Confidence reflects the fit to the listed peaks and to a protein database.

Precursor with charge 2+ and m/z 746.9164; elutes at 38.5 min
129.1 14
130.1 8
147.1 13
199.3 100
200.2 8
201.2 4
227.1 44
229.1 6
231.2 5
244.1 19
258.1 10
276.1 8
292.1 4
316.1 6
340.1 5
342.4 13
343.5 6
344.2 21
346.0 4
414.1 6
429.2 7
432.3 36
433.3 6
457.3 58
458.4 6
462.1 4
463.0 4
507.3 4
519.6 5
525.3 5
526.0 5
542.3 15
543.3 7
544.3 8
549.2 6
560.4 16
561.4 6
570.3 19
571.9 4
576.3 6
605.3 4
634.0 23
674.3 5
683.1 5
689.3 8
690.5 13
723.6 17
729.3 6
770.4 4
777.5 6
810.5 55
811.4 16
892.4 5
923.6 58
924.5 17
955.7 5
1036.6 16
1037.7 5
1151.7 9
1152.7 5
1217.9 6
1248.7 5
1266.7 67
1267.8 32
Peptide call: LIDDILSYKGVEK
Conf.: 0.99
Also possible: n/a
Monoisotopic mass: 1491.8185 Da
Mass error: -0.1 ppm
Explained intensity: 78%
Cleavages seen: 11 of 12
Organism: Ruminiclostridium cellulolyticum
Order not fixed by the main ion series: G10-V11
Interpreted peaks:
- 129.1: y1-H2O
- 147.1: y1
- 199.3: a2
- 227.1: b2
- 258.1: y2-H2O
- 276.1: y2
- 342.4: b3
- 429.2: a4
- 432.3: y4
- 433.3: y4 13C
- 457.3: b4
- 458.4: b4 13C
- 542.3: a5 or y5-H2O
- 560.4: y5
- 561.4: y5 13C
- 570.3: b5
- 576.3: y10^2
- 634.0: y11^2
- 690.5: y12^2
- 723.6: y6
- 770.4: b7
- 810.5: y7
- 811.4: y7 13C
- 923.6: y8
- 924.5: y8 13C
- 1036.6: y9
- 1037.7: y9 13C
- 1151.7: y10
- 1152.7: y10 13C
- 1248.7: y11-H2O
- 1266.7: y11
- 1267.8: y11 13C

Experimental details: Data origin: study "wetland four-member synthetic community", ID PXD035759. Recorded for this sample: organism: Ruminiclostridium cellulolyticum + Desulfovibrio vulgaris + Methanospirillum hungatei + Methanosaeta concilii; strain: H10 + Hildenborough + JF-1 + GP6; material: cells (quad-culture cell pellet); medium: modified VM medium with 10 g/L cellulose. Digestion of the proteins employed trypsin. MS/MS on LTQ Orbitrap Elite, fragmentation by HCD. Fragment m/z values are accurate only to about 0.5.